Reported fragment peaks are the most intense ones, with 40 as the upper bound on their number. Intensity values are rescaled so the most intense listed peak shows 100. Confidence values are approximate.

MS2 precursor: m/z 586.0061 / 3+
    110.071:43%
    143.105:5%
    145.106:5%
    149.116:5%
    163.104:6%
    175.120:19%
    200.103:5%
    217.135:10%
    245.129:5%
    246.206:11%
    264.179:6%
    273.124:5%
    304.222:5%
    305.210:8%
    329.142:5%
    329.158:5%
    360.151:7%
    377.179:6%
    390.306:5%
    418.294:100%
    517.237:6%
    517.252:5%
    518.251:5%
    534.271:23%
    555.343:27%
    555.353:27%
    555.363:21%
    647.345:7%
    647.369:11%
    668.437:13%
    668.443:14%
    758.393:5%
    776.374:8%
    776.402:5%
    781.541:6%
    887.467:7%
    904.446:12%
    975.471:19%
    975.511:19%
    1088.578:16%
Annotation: y1+ at 175.12, y4+ at 534.27, y5+ at 647.35, y6+ at 776.40, y7+ at 904.45, y8+ at 975.47, y9+ at 1088.58, b1+ at 418.29, b2+ at 555.35, b3+ at 668.44, b7++ at 555.34, y2-NH3+ at 273.12, y4-NH3+ at 517.24, y6-H2O+ at 758.39, a1+ at 390.31, int. AQ at 200.10, int. PF-CO at 217.14, int. PF at 245.13, int. AQE at 329.14, int. PFD at 360.15, imm(H) at 110.07, intact tag at 305.21
Best candidate: [iTRAQ8plex]-LHLIAQELPFDR
Confidence: 99%
Could also be: -
Formula: C74[13C]7H130N21[15N]O21
Monoisotopic mass: 1754.9986 Da
Bonds covered: 9 of 11
Protein match: Exocyst complex component 5 (EXOC5, A0ABI7Y8L7)
Species: Felis catus
Residues whose order the peaks leave open: P9-D11

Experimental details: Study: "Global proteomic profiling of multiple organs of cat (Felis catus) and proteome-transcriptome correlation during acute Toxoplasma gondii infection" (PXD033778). The sample was prepared from Felis catus. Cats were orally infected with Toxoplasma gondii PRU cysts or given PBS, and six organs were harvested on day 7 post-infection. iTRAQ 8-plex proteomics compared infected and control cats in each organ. Conditions of this sample: time: 7 days post-infection. The protease used was trypsin. MS/MS acquired on TripleTOF 5600.